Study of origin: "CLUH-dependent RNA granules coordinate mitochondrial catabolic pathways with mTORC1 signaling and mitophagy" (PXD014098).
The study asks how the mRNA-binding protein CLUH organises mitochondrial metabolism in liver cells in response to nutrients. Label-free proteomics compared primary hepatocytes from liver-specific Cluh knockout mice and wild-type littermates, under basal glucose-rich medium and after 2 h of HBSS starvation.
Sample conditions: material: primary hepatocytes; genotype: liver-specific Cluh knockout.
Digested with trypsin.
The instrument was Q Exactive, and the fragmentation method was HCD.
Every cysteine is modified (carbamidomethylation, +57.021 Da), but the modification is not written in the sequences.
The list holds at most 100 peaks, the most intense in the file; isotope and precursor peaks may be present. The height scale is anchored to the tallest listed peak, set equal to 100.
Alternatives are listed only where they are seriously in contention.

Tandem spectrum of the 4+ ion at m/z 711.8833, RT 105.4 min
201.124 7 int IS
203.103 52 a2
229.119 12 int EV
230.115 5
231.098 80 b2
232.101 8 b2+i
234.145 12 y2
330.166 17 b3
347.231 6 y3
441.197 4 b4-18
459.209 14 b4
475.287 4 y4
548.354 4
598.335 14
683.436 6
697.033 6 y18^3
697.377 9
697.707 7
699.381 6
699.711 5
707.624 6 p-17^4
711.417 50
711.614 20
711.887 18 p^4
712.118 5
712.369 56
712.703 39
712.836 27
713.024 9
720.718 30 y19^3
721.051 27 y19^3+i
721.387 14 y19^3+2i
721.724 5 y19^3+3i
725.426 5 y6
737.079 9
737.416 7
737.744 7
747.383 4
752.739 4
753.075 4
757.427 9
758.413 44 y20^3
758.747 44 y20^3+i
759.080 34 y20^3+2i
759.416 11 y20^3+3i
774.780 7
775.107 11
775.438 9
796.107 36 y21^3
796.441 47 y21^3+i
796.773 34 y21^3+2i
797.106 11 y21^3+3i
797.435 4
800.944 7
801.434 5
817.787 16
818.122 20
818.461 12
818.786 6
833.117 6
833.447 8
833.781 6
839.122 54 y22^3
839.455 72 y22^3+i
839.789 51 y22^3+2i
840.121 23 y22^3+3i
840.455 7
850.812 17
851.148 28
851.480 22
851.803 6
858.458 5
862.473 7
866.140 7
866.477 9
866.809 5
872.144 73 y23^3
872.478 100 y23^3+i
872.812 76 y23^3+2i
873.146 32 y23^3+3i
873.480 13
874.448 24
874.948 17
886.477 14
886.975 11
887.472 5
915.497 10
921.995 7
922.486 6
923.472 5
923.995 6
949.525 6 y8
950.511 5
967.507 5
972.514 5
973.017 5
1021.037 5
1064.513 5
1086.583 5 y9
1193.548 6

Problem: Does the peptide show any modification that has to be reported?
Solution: Yes. Reportable: oxidation on M16.

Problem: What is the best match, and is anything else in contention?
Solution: TEVEIIASRPTSTIIM[Oxidation]HSHHLQISK (confidence 99%)

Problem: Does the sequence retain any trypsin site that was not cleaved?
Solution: Zero missed sites.

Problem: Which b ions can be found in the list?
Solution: b2, b3 and b4.

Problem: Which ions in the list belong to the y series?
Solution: y2, y3, y4, y6, y8, y9, y18, y19, y20, y21, y22 and y23.